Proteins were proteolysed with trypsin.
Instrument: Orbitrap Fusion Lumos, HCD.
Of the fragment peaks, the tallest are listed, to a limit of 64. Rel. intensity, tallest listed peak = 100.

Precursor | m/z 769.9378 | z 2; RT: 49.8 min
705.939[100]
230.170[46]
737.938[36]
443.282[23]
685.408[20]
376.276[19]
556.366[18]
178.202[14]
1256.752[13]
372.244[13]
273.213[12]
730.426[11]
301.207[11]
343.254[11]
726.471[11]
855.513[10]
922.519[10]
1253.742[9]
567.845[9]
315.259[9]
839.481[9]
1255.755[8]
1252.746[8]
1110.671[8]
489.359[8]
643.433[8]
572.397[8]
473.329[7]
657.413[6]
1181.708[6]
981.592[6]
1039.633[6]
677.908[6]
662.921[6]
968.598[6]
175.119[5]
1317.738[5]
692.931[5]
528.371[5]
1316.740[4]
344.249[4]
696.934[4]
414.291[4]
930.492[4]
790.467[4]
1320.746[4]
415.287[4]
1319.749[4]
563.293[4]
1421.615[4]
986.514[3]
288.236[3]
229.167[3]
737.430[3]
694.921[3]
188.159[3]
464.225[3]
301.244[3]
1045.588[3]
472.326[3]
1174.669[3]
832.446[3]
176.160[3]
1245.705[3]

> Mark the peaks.
y1 = 376.276 | y2 = 489.359 | b1 = 301.207 | b2 = 372.244 | b3 = 443.282 | b4 = 556.366 | b5 = 685.408 | b6 = 832.446 | y3-64 = 572.397 | y4-64 = 643.433 | y5-64 = 790.467 | y9-64 = 1174.669 | b7-64 = 839.481 | b8-64 = 986.514 | a1 = 273.213 | a2 = 344.249 | a3 = 415.287 | a4 = 528.371 | a5 = 657.413 | precursor-64^2+ = 737.938 | whole tag = 230.170

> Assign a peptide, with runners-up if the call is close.
  [TMT6plex]-AAALEM[Oxidation]AM[Oxidation]IK[TMT6plex] (prob. 99%)

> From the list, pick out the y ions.
y1 and y2.

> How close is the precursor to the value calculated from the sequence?
m/z (calc) = 769.9380; error = -0.2 ppm.

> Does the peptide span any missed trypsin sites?
Count: 0.